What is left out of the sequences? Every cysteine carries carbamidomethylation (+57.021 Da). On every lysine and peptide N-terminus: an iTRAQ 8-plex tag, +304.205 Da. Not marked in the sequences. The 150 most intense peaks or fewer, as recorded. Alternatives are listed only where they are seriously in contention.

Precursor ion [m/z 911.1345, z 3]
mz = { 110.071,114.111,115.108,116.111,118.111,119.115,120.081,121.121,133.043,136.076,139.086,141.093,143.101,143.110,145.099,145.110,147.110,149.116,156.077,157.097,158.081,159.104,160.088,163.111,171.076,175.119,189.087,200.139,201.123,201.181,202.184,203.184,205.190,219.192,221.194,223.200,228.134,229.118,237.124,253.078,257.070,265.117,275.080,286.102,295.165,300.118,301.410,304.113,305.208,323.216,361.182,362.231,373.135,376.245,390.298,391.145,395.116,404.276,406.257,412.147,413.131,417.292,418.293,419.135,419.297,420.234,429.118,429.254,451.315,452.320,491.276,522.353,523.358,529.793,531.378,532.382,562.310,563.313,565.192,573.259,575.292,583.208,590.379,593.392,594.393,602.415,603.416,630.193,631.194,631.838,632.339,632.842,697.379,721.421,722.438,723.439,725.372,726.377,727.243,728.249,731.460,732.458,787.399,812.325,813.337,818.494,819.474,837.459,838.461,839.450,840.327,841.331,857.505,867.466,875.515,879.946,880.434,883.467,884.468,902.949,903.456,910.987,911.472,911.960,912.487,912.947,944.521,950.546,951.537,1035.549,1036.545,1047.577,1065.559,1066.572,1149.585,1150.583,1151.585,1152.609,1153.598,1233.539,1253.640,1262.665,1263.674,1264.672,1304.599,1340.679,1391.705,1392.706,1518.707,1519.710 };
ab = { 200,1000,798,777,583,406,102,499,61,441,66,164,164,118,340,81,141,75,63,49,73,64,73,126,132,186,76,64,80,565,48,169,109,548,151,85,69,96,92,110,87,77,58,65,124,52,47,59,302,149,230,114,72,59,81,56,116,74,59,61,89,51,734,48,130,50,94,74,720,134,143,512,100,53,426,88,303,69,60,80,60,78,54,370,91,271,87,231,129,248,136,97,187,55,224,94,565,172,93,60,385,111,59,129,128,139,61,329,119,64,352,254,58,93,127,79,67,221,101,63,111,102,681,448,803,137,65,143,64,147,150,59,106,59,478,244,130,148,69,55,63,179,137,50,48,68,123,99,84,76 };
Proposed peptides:
1. ILAESGCNIESTSDLDEAAK (confidence 99%)
Elemental formula: C100[13C]14H191N29[15N]2O43S
Monoisotopic mass: 2730.3843 Da
Error: -1.0 ppm
Matched intensity: 46%
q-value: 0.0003
From protein: Succinate--CoA ligase [GDP-forming] subunit beta, mitochondrial (C7M84_020658, A0A423U904)
Location: 396-415
Taxon: Penaeus vannamei
Observed mass: 2730.382 Da
Order taken from the database: none
Fragment matches: 114.111 reporter, 115.108 reporter, 116.111 reporter, 418.293 b1, 451.315 y1, 118.111 reporter, 522.353 y2, 121.121 reporter, 1149.585 b8, 531.378 b2, 119.115 reporter, 731.460 b4, 593.392 y3, 837.459 y5, 602.415 b3, 1150.583 b8 13C, 722.438 y4, 1262.665 b9, 1036.545 b7 13C, 1152.609 y8, 1035.549 b7, 950.546 y6, 818.494 b5, 1263.674 b9 13C, 452.320 y1 13C, 419.297 b1 13C, 1151.585 b8 13C2, 875.515 b6, 1391.705 b10, 838.461 y5 13C, 732.458 b4 13C, 1065.559 y7, 523.358 y2 13C, 1392.706 b10 13C, 723.439 y4 13C, 594.393 y3 13C, 532.382 b2 13C, 603.416 b3 13C, 390.298 a1, 1340.679 y10, 286.102 internal-TSD-H2O, 1253.640 y9, 133.043 immonium C(cam), 1066.572 y7 13C, 304.113 internal-TSD, 1047.577 y7-H2O, 857.505 b6-H2O, 391.145 internal-STSD, 1264.672 b9 13C2, 419.135 internal-SGCN

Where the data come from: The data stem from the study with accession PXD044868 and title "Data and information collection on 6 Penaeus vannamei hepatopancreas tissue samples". The analysed material came from Penaeus vannamei. The sample: material: hepatopancreas; treatment: white spot syndrome virus infection; time: 12 h post infection. Digestion enzyme: trypsin. The mass spectrometer was Q Exactive HF.